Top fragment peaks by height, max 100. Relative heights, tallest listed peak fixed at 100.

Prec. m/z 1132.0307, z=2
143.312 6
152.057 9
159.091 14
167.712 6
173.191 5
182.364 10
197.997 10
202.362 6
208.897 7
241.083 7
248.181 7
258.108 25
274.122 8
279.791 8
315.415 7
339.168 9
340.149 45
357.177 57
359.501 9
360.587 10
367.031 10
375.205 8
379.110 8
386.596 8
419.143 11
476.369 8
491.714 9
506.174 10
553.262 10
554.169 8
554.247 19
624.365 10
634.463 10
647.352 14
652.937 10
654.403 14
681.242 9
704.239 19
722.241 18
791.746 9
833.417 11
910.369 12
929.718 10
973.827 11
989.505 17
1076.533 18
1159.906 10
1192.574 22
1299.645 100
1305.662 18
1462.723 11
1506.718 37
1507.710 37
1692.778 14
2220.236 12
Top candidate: QEVVDWSDLDSGVADSQWVK - 90%
Molecular formula: C99H147N25O36; Theoretical neutral mass: 2262.0441 Da; Mass error: +1.2 ppm; Cleavages seen: 8 of 19; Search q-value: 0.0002; Protein's organism: Mus musculus
Fragment matches: 159.091 is imm W, 241.083 is b2-NH3, 258.108 is b2, 339.168 is b3-H2O, 340.149 is b3-NH3, 357.177 is b3, 553.262 is b5-H2O, 554.247 is b5-NH3, 647.352 is y5, 833.417 is y7, 989.505 is y9, 1076.533 is y10, 1506.718 is y14, 1507.710 is y14 isotope, 1692.778 is y15

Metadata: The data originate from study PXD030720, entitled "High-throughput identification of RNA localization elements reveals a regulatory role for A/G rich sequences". The sample analysed here came from Mus musculus. Recorded for this sample: material: RNA pull-down eluate from differentiated neuronal cell lysate; extract: desthiobiotinylated RNA affinity purification. The protease used was trypsin. Spectrometer: Q Exactive HF. These are deconvoluted peaks, so an ion of higher charge, the precursor included, can appear at its 1+ m/z.